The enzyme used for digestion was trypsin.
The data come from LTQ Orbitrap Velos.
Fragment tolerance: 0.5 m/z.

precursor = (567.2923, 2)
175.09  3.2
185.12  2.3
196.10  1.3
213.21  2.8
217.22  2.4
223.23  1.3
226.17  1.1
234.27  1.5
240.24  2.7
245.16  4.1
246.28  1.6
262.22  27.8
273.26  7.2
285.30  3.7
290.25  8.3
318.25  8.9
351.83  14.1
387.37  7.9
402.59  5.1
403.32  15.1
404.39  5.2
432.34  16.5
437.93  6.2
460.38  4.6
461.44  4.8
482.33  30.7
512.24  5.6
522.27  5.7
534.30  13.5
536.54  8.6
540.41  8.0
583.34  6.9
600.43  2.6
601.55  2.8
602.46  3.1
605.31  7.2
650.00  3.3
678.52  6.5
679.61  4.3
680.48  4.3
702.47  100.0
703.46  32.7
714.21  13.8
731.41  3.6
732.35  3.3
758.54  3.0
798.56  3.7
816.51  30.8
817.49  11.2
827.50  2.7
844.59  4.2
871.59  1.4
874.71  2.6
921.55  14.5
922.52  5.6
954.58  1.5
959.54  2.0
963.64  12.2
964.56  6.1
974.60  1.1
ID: GLFNPAMLDR
Estimated confidence: 99%
Could also be: none found
Modified residues: none; Theoretical neutral mass: 1132.5699 Da; Error: +0.1 ppm; Share of listed intensity explained: 65%; Bonds covered: 8 of 9; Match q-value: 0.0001; Observed mass: 1132.570 Da; Order not fixed by the main ion series: G1-L2
Identified fragments:
y6+ 702.47
y6+ 13C 703.46
y7+ 816.51
y8++ 482.33
b4+ 432.34
y3+ 403.32
y6++ 351.83
y4+ 534.30
y8+ 963.64
y7+ 13C 817.49
b3+ 318.25
y2+ or a3+ 290.25
y5+ 605.31
y2-NH3+ 273.26
b6-NH3+ 583.34
y8+ 13C 964.56
b8+ 844.59
y7-H2O+ 798.56
b7+ 731.41
y1+ 175.09
b8-NH3+ 827.50
b6+ 600.43
b9+ 959.54